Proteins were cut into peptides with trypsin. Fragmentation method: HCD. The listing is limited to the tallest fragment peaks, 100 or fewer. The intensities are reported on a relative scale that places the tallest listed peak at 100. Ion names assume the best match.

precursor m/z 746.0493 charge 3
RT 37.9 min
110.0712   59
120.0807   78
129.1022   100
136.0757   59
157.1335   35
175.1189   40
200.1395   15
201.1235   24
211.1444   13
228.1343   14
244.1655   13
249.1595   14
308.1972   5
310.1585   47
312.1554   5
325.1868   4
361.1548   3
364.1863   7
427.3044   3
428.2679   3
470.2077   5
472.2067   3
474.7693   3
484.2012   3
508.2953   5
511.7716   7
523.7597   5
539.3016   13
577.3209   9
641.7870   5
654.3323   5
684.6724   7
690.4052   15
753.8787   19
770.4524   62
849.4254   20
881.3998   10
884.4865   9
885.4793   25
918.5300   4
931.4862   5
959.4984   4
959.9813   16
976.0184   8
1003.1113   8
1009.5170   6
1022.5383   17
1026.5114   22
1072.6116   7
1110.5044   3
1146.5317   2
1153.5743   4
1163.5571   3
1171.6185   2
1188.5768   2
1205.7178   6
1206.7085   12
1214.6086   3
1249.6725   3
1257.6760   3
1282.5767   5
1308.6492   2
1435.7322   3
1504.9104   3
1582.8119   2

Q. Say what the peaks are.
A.
175.1189	y(1)
770.4524	y(7)
885.4793	y(8)
1022.5383	y(9)
511.7716	y(9)^2+
1249.6725	y(11)
1435.7322	y(12)
1582.8119	y(13)
849.4254	y(14)^2+
1026.5114	y(15)^2+
684.6724	y(15)^3+
539.3016	b(3)
654.3323	b(4)
1214.6086	b(8)
157.1335	a(2)
200.1395	internal NL-CO
228.1343	internal NL
470.2077	internal K(bio)D
110.0712	imm. H
120.0807	imm. F

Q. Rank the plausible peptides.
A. ALK(bio)DFWNLHDPTALNVR
Assignment confidence: highly likely, 90%